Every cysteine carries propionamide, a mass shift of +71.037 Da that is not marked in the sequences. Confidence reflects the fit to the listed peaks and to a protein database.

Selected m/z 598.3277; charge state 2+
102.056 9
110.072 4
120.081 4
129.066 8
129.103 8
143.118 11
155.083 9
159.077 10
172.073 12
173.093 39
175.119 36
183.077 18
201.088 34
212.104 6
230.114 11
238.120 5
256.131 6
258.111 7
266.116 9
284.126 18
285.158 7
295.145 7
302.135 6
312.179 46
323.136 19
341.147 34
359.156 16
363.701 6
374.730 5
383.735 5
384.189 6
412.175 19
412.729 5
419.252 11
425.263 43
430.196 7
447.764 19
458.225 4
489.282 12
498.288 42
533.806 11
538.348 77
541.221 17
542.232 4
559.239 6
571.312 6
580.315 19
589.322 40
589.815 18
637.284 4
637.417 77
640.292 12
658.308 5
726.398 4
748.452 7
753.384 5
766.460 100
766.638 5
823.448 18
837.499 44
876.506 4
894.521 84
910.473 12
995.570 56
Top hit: EATGAEVLIHR, very high
Modifications: none
Precursor error: +4.3 ppm
Explained intensity: 81%
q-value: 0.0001
Observed mass: 1194.641 Da
Order not fixed by the main ion series: none
Annotated peaks:
175.12	y1
312.18	y2
425.26	y3
538.35	y4
637.42	y5
766.46	y6
383.74	y6²⁺
837.50	y7
419.25	y7²⁺
894.52	y8
447.76	y8²⁺
995.57	y9
498.29	y9²⁺
533.81	y10²⁺
201.09	b2
302.14	b3
359.16	b4
430.20	b5
559.24	b6
658.31	b7
748.45	y6-H2O
374.73	y6-H2O²⁺
876.51	y8-H2O
489.28	y9-H2O²⁺
183.08	b2-H2O
284.13	b3-H2O
341.15	b4-H2O
640.29	b7-H2O
753.38	b8-H2O
102.06	a1
173.09	a2
589.32	parent-H2O²⁺
589.82	parent-NH3²⁺
129.07	internal GA
159.08	internal TG
212.10	internal ATG-H2O
230.11	internal ATG
258.11	internal GAE
110.07	imm. H

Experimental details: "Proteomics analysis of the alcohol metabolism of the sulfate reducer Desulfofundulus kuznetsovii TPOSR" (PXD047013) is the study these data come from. The sample analysed here came from Desulfofundulus sp. TPOSR. Experimental condition: strain: TPOSR (DSM 110707); genome: GCF_011393055.1; material: cells; treatment: lactate (20 mM) as electron donor; time: mid-exponential phase. The proteins underwent trypsin digestion. The spectra come from Orbitrap Exploris 480, and fragmentation was by HCD.